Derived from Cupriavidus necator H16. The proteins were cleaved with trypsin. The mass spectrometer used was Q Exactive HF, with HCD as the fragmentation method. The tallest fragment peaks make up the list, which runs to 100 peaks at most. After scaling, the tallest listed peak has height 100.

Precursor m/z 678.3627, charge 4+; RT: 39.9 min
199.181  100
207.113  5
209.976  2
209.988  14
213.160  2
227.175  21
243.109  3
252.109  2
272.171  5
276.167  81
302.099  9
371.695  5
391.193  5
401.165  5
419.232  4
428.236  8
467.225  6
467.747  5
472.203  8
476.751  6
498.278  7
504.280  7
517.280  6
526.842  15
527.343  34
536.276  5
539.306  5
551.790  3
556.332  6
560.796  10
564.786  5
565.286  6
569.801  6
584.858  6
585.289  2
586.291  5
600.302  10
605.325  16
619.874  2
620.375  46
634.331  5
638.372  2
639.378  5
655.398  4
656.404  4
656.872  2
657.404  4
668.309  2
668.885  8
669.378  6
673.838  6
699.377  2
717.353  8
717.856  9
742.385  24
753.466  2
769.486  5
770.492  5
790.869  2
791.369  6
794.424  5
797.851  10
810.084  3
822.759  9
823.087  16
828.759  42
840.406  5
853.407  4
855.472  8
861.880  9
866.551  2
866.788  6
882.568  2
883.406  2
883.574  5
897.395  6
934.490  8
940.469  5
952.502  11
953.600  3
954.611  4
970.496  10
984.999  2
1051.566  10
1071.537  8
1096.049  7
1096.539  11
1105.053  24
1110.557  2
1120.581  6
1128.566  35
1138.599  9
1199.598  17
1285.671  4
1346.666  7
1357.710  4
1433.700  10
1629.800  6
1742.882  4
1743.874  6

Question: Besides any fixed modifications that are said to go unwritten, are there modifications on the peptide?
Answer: Modifications to report: none.

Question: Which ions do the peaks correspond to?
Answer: 276.17 y2 | 391.19 y3 | 504.28 y4 | 605.33 y5 | 742.39 y6 | 371.70 y6^2 | 855.47 y7 | 428.24 y7^2 | 970.50 y8 | 1071.54 y9 | 536.28 y9^2 | 1128.57 y10 | 564.79 y10^2 | 1199.60 y11 | 600.30 y11^2 | 1346.67 y12 | 673.84 y12^2 | 1433.70 y13 | 717.35 y13^2 | 828.76 y24^3 | 227.18 b2 | 539.31 b11^2 | 419.23 y7-H2O^2 | 476.75 y8-H2O^2 | 1110.56 y10-H2O | 1743.87 y17-H2O | 985.00 y19-H2O^2 | 199.18 a2 | 243.11 int(GGQ) | 467.23 int(TDIH) | 565.29 y10^2+i | 717.86 y13^2+i

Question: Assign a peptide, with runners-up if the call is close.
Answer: {"LIGGQVRPQAGTVSFAGTDIHTLDTR": 0.99}
Further peaks fit a co-eluting peptide: DADVALLVGARPR [z=2] - 272.17 y2 | 302.10 b3 | 401.17 b4 | 472.20 b5 | 556.33 y5 | 585.29 b6 | 655.40 y6